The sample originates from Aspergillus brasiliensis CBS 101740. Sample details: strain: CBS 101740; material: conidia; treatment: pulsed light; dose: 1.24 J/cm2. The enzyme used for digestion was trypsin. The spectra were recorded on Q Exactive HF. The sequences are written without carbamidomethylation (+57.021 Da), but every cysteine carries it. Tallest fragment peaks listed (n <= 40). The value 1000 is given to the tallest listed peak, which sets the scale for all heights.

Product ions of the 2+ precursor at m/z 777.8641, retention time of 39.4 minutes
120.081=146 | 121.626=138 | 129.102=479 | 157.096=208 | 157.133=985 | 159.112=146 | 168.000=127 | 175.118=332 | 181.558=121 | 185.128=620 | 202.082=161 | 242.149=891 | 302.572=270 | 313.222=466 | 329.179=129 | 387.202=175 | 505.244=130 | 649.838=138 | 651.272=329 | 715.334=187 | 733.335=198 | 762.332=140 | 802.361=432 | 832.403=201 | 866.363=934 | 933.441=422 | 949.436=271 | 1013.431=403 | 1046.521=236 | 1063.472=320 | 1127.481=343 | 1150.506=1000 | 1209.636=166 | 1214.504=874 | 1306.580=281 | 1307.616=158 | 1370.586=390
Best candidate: AIGVSNFSQAEM(+15.99)ER
Confidence in the match: 99%
Modifications: oxidation on M12
Formula: C64H103N19O24S
Calculated monoisotopic mass: 1553.7144 Da
Precursor error: -0.5 ppm
Bonds covered: 8 of 13
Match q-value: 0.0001
Species: Aspergillus brasiliensis
Residues the ladder does not order: A1-I2, S8-Q9, A10-E13
Peak annotations:
120.081: imm(F)
129.102: int(GV-28)
157.096: int(GV)
157.133: a2
175.118: y1
185.128: b2
202.082: int(SN)
242.149: b3
651.272: y5
715.334: y6-64
733.335: y13-18(2+)
802.361: y7-64
866.363: y7
949.436: y8-64
1013.431: y8
1063.472: y9-64
1127.481: y9
1150.506: y10-64
1214.504: y10
1370.586: y12